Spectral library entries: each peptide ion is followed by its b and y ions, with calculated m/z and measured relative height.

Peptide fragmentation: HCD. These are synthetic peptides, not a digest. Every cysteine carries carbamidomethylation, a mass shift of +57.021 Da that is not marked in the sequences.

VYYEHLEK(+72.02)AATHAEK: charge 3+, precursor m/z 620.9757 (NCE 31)
147.113 ... 999 = y1
263.139 ... 306 = b2
276.155 ... 728 = y2
347.193 ... 450 = y3
426.202 ... 108 = b3
484.251 ... 235 = y4
653.841 ... 618 = y11^2
656.336 ... 342 = y6
689.338 ... 128 = b11^2
718.362 ... 325 = y12^2
727.373 ... 343 = y7
799.894 ... 646 = y13^2
805.388 ... 599 = b6
881.426 ... 693 = y14^2
927.489 ... 189 = y8
934.430 ... 116 = b7
1056.532 ... 205 = y9
1169.616 ... 141 = y10
1306.675 ... 13 = y11
1377.668 ... 36 = b11
1435.718 ... 53 = y12

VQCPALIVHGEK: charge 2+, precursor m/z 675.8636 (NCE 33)
147.113 ... 95 = y1
228.134 ... 839 = b2
276.155 ... 35 = y2
333.177 ... 106 = y3
388.165 ... 235 = b3
470.236 ... 408 = y4
482.285 ... 130 = y9^2
562.300 ... 120 = y10^2
569.304 ... 294 = y5
682.388 ... 202 = y6
795.472 ... 147 = y7
866.509 ... 112 = y8
963.562 ... 999 = y9
1123.593 ... 465 = y10

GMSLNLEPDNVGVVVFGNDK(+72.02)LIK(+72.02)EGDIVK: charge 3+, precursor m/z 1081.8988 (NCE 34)
147.113 ... 224 = y1
189.069 ... 80 = b2
246.181 ... 225 = y2
276.101 ... 157 = b3
359.265 ... 127 = y3
389.185 ... 42 = b4
430.740 ... 22 = y7^2
474.292 ... 68 = y4
503.228 ... 96 = b5
531.314 ... 444 = y5
616.312 ... 144 = b6
660.356 ... 494 = y6
745.355 ... 123 = b7
860.462 ... 999 = y14^2
860.472 ... 999 = y7
957.435 ... 29 = b9
973.556 ... 658 = y8
1071.478 ... 69 = b10
1086.641 ... 358 = y9
1170.546 ... 67 = b11
1227.567 ... 173 = b12
1286.757 ... 201 = y10
1326.636 ... 123 = b13
1401.784 ... 101 = y11
1425.704 ... 44 = b14
1515.826 ... 100 = y12
1572.848 ... 324 = y13
1719.916 ... 287 = y14
1818.985 ... 118 = y15
1918.053 ... 59 = y16

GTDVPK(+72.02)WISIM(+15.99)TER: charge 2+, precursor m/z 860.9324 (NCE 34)
159.076 ... 75 = b2
175.119 ... 405 = y1
274.103 ... 999 = b3
304.162 ... 63 = y2
373.172 ... 102 = b4
405.209 ... 91 = y3
470.225 ... 26 = b5
485.256 ... 101 = b8^2
552.245 ... 131 = y4
626.324 ... 50 = y9^2
665.329 ... 89 = y5
670.341 ... 32 = b6
674.850 ... 430 = y10^2
724.384 ... 25 = y11^2
752.361 ... 540 = y6
856.420 ... 15 = b7
865.445 ... 518 = y7
969.504 ... 21 = b8
1051.524 ... 819 = y8
1251.640 ... 167 = y9
1348.693 ... 989 = y10

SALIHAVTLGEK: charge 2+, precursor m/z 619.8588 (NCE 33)
147.113 ... 615 = y1
159.076 ... 208 = b2
272.160 ... 119 = b3
276.155 ... 87 = y2
333.177 ... 669 = y3
359.211 ... 39 = y7^2
385.245 ... 170 = b4
427.740 ... 215 = y8^2
446.261 ... 470 = y4
717.414 ... 999 = y7
854.473 ... 851 = y8

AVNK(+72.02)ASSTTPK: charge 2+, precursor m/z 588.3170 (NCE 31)
147.113 ... 128 = y1
171.113 ... 512 = b2
244.166 ... 753 = y2
267.150 ... 6 = y5^2
285.156 ... 162 = b3
322.174 ... 9 = b6^2
345.213 ... 98 = y3
446.243 ... 191 = y8^2
485.272 ... 184 = b4
503.264 ... 225 = y9^2
533.293 ... 119 = y5
556.309 ... 37 = b5
620.325 ... 530 = y6
643.341 ... 13 = b6
691.362 ... 999 = y7
730.373 ... 1 = b7
891.478 ... 192 = y8
1005.521 ... 532 = y9
1104.589 ... 16 = y10